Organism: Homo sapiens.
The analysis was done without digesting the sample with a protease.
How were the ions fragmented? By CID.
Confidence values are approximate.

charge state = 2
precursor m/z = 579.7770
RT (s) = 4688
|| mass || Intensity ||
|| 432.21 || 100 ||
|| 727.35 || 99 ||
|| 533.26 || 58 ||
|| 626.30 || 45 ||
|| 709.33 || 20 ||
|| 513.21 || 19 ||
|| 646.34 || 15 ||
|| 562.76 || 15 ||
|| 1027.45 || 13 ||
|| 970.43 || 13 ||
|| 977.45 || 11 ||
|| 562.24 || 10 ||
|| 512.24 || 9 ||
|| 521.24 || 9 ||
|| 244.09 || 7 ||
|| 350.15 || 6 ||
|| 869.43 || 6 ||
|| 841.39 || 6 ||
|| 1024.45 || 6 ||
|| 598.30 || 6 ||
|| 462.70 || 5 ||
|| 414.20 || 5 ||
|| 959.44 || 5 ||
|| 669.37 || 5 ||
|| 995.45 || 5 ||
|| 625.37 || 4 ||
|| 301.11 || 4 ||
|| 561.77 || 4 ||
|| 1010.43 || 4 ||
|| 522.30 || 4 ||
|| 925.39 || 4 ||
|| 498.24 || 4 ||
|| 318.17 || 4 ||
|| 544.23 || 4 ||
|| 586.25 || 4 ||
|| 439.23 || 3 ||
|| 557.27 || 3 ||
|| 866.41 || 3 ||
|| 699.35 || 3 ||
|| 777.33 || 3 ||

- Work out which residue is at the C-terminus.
  That is leucine or isoleucine (L/I).

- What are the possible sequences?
  YWYLTNEGI [99%]

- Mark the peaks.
  244.09,int NE
301.11,int NEG
318.17,y3
350.15,b2
414.20,y4-H2O
432.21,y4
513.21,b3
533.26,y5
598.30,a4
626.30,b4
646.34,y6
699.35,a5
709.33,b5-H2O
727.35,b5
841.39,b6
970.43,b7
1010.43,b8-NH3
1027.45,b8

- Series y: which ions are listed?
  y3, y4, y5 and y6.

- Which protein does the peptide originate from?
  Plectin (PLEC, Q15149), residues 71 to 79 (other genes whose proteins hold it: 1).

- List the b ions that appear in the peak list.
  b2, b3, b4, b5, b6, b7 and b8.

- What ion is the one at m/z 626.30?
  For m/z 626.30, the assignment is b4: the first 4 residues (YWYL), charge 1+.